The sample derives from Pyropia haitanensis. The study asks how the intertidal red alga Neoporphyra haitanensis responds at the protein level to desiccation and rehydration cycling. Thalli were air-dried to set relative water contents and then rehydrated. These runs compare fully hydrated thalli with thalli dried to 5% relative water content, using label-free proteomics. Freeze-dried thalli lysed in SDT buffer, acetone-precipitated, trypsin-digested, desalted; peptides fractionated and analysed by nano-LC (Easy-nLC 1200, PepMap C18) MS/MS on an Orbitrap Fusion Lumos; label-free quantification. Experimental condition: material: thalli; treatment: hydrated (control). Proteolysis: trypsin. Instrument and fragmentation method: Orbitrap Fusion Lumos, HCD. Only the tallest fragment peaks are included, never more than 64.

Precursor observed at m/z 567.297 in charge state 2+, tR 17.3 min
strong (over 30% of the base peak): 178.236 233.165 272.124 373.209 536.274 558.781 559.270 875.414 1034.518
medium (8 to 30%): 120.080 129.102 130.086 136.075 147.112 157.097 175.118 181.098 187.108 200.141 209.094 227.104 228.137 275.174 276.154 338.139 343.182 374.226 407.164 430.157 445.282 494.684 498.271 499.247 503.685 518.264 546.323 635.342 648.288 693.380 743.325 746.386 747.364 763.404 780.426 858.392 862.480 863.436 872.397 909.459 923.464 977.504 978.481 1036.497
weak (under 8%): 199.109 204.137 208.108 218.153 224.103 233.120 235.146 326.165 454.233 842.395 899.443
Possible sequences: {"VGDVQVYPEK": "99%"}
Theoretical neutral mass: 1132.5764 Da; Bonds covered: 9 of 9; Precursor neutral mass: 1132.579 Da
Identified fragments:
ion	m/z
a2	129.102
y1-NH3	130.086
Y immonium	136.075
y1	147.112
b2	157.097
int(PE-CO)	199.109
int(PE-H2O)	209.094
int(PE)	227.104
b3	272.124
y2	276.154
y3	373.209
b5	499.247
y4-H2O	518.264
y4	536.274
parent-NH3^2	558.781
y5	635.342
y6-NH3	746.386
y6	763.404
y7	862.480
y8	977.504
y9	1034.518
Likely also present: QPESFTAVGAK/2 at m/z 567.79, with y3 275.174, y5 445.282, y6 546.323, y8 780.426